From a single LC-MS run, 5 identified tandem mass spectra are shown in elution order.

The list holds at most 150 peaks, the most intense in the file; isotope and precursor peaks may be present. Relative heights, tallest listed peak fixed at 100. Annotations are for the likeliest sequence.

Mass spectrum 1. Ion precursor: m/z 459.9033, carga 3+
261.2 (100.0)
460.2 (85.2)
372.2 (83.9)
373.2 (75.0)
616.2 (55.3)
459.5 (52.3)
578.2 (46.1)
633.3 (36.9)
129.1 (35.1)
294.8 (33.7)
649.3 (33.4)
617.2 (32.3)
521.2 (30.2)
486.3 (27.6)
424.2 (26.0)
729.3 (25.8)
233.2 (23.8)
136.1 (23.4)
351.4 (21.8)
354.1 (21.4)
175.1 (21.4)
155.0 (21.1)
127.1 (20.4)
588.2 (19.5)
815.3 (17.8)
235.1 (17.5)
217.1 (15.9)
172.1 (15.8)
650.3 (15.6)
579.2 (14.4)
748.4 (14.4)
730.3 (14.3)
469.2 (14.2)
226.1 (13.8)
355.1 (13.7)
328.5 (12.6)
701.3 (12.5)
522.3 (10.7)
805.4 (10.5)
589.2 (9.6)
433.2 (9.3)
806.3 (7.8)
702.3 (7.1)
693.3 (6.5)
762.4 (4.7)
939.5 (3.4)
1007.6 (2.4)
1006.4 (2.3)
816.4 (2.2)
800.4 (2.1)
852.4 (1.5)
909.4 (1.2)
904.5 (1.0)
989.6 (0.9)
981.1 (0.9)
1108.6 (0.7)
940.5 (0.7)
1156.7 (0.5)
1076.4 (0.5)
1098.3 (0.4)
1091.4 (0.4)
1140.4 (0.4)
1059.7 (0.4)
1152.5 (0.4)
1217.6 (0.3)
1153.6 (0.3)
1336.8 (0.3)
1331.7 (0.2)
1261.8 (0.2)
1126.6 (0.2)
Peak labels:
y2 +NK 261.2
y3 +Y 424.2
y4 +P 521.2
y5 +G 578.2
y6 +A 649.3
y7 +I 762.4
y8 +F 909.4
y9 +P 1006.4
b2 +AY 235.1
b3 +H 372.2
b4 +P 469.2
b5 +F 616.2
b6 +I 729.3
b7 +A 800.4
y1-H2O 129.1
b2-H2O 217.1
b3-H2O 354.1
a5 588.2
imm(Y) 136.1
y4 isotope 522.3
y5 isotope 579.2
y6 isotope 650.3
b6 isotope 730.3
Likeliest peptide: AYHPFIAGPYNK, high
Calculated mass: 1376.6877 Da
Cleavages seen: 9 of 11
Residues the ladder does not order: A1-Y2, N11-K12

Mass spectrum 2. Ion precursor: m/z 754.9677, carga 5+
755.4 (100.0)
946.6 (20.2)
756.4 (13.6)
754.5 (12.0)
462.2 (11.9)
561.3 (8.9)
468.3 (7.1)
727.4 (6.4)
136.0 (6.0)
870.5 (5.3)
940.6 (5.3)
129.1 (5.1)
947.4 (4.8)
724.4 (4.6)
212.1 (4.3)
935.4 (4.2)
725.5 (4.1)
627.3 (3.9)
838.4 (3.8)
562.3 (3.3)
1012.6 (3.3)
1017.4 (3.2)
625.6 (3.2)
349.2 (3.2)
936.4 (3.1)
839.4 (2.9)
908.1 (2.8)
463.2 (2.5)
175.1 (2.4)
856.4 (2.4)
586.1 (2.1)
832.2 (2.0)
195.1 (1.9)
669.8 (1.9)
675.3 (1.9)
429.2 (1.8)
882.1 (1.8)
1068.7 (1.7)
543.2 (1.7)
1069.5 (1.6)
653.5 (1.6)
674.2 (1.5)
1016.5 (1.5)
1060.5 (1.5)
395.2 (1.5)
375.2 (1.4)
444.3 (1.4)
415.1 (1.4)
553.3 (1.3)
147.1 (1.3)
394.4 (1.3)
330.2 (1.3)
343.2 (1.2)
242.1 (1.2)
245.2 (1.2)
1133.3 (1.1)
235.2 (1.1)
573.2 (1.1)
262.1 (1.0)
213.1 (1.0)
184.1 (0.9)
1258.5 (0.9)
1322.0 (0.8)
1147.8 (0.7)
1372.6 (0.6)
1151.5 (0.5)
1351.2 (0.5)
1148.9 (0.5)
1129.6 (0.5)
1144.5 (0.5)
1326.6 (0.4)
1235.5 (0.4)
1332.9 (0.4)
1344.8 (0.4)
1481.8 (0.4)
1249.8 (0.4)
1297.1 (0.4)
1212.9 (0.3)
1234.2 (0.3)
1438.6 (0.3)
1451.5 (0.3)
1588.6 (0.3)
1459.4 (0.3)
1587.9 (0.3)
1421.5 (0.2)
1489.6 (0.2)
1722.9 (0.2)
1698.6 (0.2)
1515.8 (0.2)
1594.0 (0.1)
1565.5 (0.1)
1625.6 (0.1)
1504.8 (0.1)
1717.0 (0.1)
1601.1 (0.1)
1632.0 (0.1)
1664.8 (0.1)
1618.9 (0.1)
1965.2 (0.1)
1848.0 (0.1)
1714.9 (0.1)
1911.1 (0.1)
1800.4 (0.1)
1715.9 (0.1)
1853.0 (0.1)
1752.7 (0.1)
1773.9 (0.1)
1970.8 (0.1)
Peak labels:
y1 +R 175.1
y2 +S 262.1
y3 +S 349.2
y4 +L 462.2
y5 +V 561.3
y6 +Y 724.4
y7 +N 838.4
y8 +P 935.4
y8++ 468.3
b2 +HG 195.1
b4 +GY 415.1
b5 +K 543.2
b8 +PTD 856.4
b8++ 429.2
b11++ +QHK 625.6
b18+++ 675.3
b19++ +L 1068.7
b25+++ 908.1
b28+++ +DPN 1016.5
y2-NH3 245.2
y4-H2O 444.3
y21-H2O++ 1144.5
imm(Y) 136.0
y4 isotope 463.2
y5 isotope 562.3
y8 isotope 936.4
Likeliest peptide: HGGYKPTDQHKTDLNSENLKGGDDLDPNYVLSSR, high
Calculated mass: 3769.7932 Da
Cleavages seen: 16 of 33
Residues the ladder does not order: H1-G2, G3-Y4, P6-D8, Q9-K11, T12-N18, K20-L25

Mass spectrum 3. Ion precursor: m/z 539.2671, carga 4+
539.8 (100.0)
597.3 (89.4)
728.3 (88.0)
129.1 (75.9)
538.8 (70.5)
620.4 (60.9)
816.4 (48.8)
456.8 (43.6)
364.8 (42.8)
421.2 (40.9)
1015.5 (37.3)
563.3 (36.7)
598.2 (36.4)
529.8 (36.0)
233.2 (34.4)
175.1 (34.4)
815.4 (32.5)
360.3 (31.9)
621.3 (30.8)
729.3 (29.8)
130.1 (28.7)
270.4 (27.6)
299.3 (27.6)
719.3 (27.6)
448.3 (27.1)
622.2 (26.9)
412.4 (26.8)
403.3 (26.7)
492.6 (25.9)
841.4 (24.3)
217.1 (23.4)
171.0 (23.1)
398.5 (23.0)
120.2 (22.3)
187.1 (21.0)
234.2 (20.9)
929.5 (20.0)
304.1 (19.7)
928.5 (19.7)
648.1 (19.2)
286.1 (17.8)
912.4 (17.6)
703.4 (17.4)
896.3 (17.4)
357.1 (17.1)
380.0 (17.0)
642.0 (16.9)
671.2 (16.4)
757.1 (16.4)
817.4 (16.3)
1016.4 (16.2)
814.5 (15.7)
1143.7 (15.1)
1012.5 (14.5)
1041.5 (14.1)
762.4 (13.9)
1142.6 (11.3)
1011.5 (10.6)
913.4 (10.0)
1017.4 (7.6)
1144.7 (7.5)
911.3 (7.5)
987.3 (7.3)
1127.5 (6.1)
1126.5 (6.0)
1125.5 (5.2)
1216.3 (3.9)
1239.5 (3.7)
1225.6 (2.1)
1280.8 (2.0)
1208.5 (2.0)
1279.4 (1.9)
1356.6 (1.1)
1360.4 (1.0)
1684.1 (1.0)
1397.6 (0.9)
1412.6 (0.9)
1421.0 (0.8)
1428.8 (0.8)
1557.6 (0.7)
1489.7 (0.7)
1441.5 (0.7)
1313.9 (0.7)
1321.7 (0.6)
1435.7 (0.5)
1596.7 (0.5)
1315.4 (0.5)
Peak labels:
y1 +R 175.1
y2 +E 304.1
y3 +V 403.3
y5 +GH 597.3
y5++ 299.3
y6 +M 728.3
y6++ 364.8
y7 +I 841.4
y8 +S 928.5
y9 +S 1015.5
y10 +Q 1143.7
b8 912.4
b8++ 456.8
b9 +V 1011.5
b14 1557.6
y2-H2O 286.1
y10-H2O 1125.5
y10-NH3 1126.5
y11-NH3 1225.6
b11-H2O 1208.5
b7++ or y7++ 421.2
y5 isotope 598.2
y6 isotope 729.3
b8 isotope 913.4
y9 isotope 1016.4
y10 isotope 1144.7
Likeliest peptide: KLTDHMDAVQSSIMGHVER, high
Calculated mass: 2153.0358 Da
Cleavages seen: 10 of 18
Residues the ladder does not order: K1-A8, G15-H16

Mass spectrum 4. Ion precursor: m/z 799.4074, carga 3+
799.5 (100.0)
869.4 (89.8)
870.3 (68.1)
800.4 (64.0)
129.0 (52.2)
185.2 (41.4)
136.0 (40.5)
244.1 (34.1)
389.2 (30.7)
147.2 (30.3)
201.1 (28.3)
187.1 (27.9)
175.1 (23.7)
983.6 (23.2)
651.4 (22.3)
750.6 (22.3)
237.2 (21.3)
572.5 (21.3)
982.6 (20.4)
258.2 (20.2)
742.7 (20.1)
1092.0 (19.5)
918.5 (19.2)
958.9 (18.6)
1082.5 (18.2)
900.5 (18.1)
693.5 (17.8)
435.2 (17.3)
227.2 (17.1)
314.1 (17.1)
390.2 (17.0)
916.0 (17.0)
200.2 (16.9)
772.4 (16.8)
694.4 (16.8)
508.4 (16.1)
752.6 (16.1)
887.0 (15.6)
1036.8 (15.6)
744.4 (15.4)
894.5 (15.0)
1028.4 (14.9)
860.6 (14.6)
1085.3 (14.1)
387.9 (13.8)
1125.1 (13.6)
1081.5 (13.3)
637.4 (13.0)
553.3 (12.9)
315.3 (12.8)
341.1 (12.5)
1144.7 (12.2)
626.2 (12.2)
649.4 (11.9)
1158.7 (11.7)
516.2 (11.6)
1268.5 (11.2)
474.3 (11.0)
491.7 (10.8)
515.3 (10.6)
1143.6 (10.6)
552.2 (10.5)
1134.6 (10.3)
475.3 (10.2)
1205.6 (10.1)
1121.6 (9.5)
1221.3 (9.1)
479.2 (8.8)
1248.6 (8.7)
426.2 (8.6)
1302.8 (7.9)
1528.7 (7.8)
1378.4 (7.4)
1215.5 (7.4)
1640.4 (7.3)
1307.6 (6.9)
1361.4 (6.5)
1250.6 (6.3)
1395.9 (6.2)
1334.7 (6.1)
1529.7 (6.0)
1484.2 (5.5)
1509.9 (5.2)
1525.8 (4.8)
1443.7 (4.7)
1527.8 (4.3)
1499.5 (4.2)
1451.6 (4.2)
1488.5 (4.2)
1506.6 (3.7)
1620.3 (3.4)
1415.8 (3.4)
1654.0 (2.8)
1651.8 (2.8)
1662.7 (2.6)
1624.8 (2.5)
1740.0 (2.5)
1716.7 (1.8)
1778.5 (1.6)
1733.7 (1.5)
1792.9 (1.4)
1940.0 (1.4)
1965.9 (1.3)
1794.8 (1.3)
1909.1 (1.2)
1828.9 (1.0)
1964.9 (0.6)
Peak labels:
y1 +R 175.1
y6 772.4
y7 +P 869.4
y8 +L 982.6
y8++ 491.7
b2 +LS 201.1
b5 +DAE 516.2
b8 +REV 900.5
b9 +K 1028.4
b10 +D 1143.6
b10++ 572.5
b12++ +SA 651.4
b14 +IL 1527.8
b15 +P 1624.8
b14-H2O 1509.9
Likeliest peptide: LSDAEREVKDSAILPFTFSDR, high
Calculated mass: 2395.2020 Da
Cleavages seen: 10 of 20
Taxon: Xenopus laevis
Residues the ladder does not order: L1-S2, D3-E5, R6-V8, S11-A12, F16-D20

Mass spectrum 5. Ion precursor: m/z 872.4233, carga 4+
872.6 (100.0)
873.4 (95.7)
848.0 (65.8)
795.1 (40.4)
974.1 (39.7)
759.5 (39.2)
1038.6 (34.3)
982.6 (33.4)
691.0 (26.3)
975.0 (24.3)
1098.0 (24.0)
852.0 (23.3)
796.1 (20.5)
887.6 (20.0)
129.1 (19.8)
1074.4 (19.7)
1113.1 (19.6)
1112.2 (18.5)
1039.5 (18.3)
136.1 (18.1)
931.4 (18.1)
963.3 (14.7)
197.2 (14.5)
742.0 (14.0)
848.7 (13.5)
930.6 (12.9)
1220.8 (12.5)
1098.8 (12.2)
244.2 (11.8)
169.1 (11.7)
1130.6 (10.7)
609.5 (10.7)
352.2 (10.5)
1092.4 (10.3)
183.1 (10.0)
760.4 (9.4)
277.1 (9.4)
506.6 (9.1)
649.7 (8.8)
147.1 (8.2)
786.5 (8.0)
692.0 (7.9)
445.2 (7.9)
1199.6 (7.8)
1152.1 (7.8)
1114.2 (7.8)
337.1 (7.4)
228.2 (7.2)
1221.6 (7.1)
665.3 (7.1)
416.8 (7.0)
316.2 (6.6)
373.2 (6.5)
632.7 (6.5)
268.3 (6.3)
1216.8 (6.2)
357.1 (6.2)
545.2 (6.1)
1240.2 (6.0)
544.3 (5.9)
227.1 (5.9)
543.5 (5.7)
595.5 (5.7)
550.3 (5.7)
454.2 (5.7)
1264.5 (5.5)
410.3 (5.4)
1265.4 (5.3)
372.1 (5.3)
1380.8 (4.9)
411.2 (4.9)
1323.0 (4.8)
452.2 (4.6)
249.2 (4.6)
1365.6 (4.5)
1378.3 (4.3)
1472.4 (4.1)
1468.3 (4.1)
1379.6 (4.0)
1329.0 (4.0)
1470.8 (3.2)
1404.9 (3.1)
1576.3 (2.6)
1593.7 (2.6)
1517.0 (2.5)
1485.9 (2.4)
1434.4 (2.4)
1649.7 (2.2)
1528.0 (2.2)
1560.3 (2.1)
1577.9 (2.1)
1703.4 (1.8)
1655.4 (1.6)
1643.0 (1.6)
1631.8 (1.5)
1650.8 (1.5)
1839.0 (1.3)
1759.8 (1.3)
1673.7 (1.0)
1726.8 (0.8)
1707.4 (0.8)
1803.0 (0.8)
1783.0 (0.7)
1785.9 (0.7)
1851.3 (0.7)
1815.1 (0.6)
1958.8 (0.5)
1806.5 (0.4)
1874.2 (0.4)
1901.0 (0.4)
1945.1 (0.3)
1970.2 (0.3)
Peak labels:
y6++ 352.2
y7++ +E 416.8
y11++ 609.5
y12 +Y 1380.8
y12++ 691.0
y13++ +H 759.5
y14++ +A 795.1
y17++ +SAI 930.6
y18++ +S 974.1
y19++ +E 1038.6
y20++ +F 1112.2
y20+++ 742.0
y25++ 1379.6
y27++ +GK 1472.4
b2 +VP 197.2
b3 +A 268.3
b5 +FE 544.3
b12 1264.5
b12++ 632.7
b17 1785.9
y11-H2O 1199.6
a2 169.1
imm(Y) 136.1
b12 isotope 1265.4
Likeliest peptide: VPAFEGKDGFCLFESSAIAHYVGNDELRGTTR, high
Calculated mass: 3485.6674 Da
Cleavages seen: 15 of 31
Residues the ladder does not order: V1-P2, F4-E5, G6-K7, D8-L12, S16-A17, V22-D25, L27-R32

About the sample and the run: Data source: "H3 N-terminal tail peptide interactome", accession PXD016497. The biological source of the sample is Xenopus laevis. Experimental condition: material: egg extract; extract: biotinylated H3.3 N-terminal tail peptide pull-down, streptavidin beads. enzyme=trypsin. The peptide ions were fragmented by HCD; the mass spectrometer was Orbitrap Fusion. Fragments were measured at unit resolution, so match them within 0.5 m/z.